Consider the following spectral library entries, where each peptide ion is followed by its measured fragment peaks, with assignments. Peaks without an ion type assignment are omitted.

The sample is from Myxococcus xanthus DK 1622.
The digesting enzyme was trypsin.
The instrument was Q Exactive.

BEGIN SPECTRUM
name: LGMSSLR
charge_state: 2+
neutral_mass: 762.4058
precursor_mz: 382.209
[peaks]
60.045: 2 <S immonium>
86.097: 100 <L/I immonium>
104.053: 23 <M immonium>
112.087: 1 <R-NH3 immonium>
143.118: 5 <a2+>
158.092: 2 <y1-NH3+>
161.074: 7 <GM-CO internal>
171.113: 7 <b2+>
173.128: 5 <SL-CO internal>
175.119: 8 <y1+>
189.069: 2 <GM internal>
201.124: 2 <SL internal>
375.236: 3 <y3+>
462.267: 11 <y4+>
593.308: 8 <y5+>
632.325: 1 <y6-H2O+>
650.329: 23 <y6+>
END SPECTRUM
How sure: confident, 99%

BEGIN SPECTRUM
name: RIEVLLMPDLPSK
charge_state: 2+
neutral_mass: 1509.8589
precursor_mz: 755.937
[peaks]
104.053: 6 <M immonium>
129.103: 18 <y1-H2O+>
130.086: 8 <y1-NH3+>
147.113: 24 <y1+>
183.149: 4 <LP-CO internal>
185.092: 10 <PS internal>
185.165: 7 <VL-CO internal>
211.144: 4 <LP internal>
213.087: 13 <PD internal>
213.160: 5 <VL internal>
215.139: 18 <IE-CO internal>
216.135: 5 <y2-H2O+>
225.123: 4 <IE-H2O internal>
234.145: 16 <y2+>
243.134: 13 <IE internal>
313.187: 13 <y3-H2O+>
314.170: 7 <y3-NH3+>
326.171: 6 <PDL internal>
331.197: 100 <y3+>
399.234: 4 <b3+>
444.282: 34 <y4+>
611.387: 4 <b5+>
656.361: 18 <y6+>
724.476: 15 <b6+>
746.933: 5 <precursor-H2O++>
787.403: 4 <y7+>
827.520: 7 <a7+>
855.512: 33 <b7+>
1067.591: 99 <b9+>
1152.687: 4 <a10+>
1180.676: 46 <b10+>
END SPECTRUM
How sure: confident, 99%

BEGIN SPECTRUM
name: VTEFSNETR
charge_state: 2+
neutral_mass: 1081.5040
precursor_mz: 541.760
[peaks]
84.045: 19 <E-H2O immonium>
102.056: 23 <E immonium>
120.081: 14 <F immonium>
173.128: 88 <a2+>
175.119: 47 <y1+>
183.113: 67 <b2-H2O+>
201.123: 49 <b2+>
276.167: 36 <y2+>
312.155: 21 <b3-H2O+>
519.252: 19 <y4+>
606.284: 63 <y5+>
753.353: 100 <y6+>
864.380: 10 <y7-H2O+>
882.393: 93 <y7+>
983.444: 35 <y8+>
END SPECTRUM
How sure: confident, 99%